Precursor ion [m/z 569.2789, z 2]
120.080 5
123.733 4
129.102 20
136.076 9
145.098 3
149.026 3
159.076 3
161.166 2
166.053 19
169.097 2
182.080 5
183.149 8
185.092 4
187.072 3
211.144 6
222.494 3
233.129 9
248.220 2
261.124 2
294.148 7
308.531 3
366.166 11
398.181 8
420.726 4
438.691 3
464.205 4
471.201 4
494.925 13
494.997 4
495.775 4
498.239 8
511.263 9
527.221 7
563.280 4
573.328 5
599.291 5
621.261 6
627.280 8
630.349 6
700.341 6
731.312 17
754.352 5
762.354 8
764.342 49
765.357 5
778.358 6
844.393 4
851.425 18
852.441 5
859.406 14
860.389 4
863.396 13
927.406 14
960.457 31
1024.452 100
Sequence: IPYHEGFKM(+15.99) (very high, 99%)
PTMs: oxidation on M9; Molecular formula: C53H76N12O14S; Matched intensity: 64%; Protein match: Protein arginine N-methyltransferase 9 (PRMT9, Q6P2P2); Protein positions: 531-539; Species: Homo sapiens; Neutral mass: 1136.543 Da; Order not fixed by the main ion series: G6-F7
Fragment assignments: y8 = 1024.452, y6 = 764.342, y8-CH4SO = 960.457, y1 = 166.053, int. PYHEGF = 731.312, y7 = 927.406, int. PY-CO = 233.129, b4 = 511.263, immonium Y = 136.076, a2 = 183.149, y5 = 627.280, int. PYH = 398.181, y4 = 498.239, y2 = 294.148, int. PYHE = 527.221, y6-CH4SO = 700.341, b2 = 211.144, immonium F = 120.080, y5-CH4SO = 563.280, b7 = 844.393, int. HEGF = 471.201, y7^2+ = 464.205, int. EG = 187.072, int. EG-CO = 159.076, int. PY = 261.124

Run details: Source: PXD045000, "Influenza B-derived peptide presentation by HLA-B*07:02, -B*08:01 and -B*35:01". Species: Homo sapiens. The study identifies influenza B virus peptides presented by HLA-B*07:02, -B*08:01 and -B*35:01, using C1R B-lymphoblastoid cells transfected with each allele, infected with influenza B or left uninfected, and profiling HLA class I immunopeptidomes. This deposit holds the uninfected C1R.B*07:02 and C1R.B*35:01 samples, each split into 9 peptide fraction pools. The sample: strain: C1R.B*35:01; material: B-lymphoblastoid cells; genotype: transfected with HLA-B*35:01; treatment: uninfected; extract: HLA class I peptides immunopurified with W6/32 antibody; fraction: pool 8. The analysis was done without digesting the sample with a protease. Measured on Q Exactive.